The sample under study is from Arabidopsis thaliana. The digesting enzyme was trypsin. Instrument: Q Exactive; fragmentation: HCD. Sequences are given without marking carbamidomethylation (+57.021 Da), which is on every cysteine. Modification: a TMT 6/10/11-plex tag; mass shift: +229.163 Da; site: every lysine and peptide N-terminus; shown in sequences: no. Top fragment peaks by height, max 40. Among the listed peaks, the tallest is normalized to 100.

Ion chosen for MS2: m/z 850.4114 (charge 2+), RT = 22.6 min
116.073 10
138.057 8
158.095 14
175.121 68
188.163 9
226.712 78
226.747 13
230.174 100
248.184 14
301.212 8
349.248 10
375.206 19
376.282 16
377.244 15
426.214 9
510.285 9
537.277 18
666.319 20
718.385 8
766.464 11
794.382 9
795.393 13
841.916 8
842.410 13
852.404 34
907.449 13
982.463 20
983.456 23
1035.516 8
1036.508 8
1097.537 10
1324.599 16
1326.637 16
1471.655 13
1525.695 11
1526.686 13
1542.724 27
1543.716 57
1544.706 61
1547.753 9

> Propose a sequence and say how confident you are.
FCEQGMLTEAER, very high

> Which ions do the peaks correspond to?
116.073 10 ?
138.057 8 ?
158.095 14 y1-NH3
175.121 68 y1
188.163 9 ?
226.712 78 ?
226.747 13 ?
230.174 100 tag ion
248.184 14 ?
301.212 8 ?
349.248 10 a1
375.206 19 y3
376.282 16 ?
377.244 15 b1
426.214 9 ?
510.285 9 ?
537.277 18 b2
666.319 20 b3
718.385 8 y6
766.464 11 ?
794.382 9 b4
795.393 13 ?
841.916 8 ?
842.410 13 ?
852.404 34 ?
907.449 13 ?
982.463 20 ?
983.456 23 ?
1035.516 8 ?
1036.508 8 ?
1097.537 10 ?
1324.599 16 ?
1326.637 16 ?
1471.655 13 ?
1525.695 11 b11
1526.686 13 b11 13C
1542.724 27 ?
1543.716 57 ?
1544.706 61 ?
1547.753 9 ?

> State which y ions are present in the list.
y1, y3 and y6.

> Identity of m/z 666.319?
The peak at m/z 666.319 is the ion b3, which here means the first 3 residues (FCE), charge 1+.

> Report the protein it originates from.
Pentatricopeptide repeat-containing protein At1g10270 (GRP23, Q9SY69), residues 446 to 457; it is shared, with other genes numbering 3.

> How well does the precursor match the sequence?
Computed m/z 850.4027, giving +10.2 ppm error.